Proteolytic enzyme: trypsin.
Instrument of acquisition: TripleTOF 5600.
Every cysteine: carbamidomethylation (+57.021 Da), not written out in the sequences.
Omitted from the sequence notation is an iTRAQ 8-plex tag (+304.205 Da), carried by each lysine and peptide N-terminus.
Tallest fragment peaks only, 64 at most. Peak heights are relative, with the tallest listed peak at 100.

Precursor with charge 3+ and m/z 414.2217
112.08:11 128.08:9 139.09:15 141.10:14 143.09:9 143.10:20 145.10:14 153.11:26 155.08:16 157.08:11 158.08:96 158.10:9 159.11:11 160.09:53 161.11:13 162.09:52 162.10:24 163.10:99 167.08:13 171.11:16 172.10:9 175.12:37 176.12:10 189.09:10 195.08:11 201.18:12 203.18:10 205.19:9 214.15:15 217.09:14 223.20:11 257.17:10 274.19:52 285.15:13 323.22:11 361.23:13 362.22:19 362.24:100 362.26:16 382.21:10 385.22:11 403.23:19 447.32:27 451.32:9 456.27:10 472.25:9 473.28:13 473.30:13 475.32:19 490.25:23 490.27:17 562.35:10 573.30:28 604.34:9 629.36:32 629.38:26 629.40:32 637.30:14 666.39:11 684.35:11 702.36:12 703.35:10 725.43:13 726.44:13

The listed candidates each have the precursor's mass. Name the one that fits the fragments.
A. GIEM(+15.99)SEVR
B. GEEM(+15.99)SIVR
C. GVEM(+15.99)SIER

A, which is GIEM(+15.99)SEVR.

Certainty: firm
Assigned peaks:
175.12	y_1
274.19	y_2
362.24	b_1
385.22	y_3-H2O
403.23	y_3
447.32	a_2
472.25	y_4-H2O
475.32	b_2
490.27	y_4
573.30	y_5-CH4SO
637.30	y_5